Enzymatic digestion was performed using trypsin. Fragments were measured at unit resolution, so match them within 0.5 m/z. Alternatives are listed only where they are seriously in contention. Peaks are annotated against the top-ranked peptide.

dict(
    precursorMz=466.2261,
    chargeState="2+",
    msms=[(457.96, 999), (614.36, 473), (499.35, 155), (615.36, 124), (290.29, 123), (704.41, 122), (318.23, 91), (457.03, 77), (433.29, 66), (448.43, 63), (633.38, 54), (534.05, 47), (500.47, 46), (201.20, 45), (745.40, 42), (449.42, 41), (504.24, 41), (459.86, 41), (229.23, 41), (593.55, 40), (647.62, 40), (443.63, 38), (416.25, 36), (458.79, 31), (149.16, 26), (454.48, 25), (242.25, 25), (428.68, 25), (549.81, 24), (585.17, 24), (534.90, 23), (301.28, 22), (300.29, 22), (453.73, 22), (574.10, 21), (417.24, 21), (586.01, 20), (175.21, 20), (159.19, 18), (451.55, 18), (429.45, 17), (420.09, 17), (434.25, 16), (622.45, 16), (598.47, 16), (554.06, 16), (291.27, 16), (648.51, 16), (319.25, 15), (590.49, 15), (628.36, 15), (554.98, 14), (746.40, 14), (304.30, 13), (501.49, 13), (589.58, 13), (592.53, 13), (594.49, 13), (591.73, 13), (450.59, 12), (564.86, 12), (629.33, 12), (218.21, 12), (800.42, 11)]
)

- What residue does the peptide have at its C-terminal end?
  Arginine, i.e. R.

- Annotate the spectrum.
  y4 499.35, y5 614.36, y6 745.40, b2 318.23, b3 433.29, b2-H2O 300.29, a2 290.29, b3 isotope 434.25, y4 isotope 500.47, y5 isotope 615.36, y6 isotope 746.40

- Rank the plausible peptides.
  {"WMDPVQR": "fairly confident"}

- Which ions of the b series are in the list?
  b2 and b3.

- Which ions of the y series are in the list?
  y4, y5 and y6.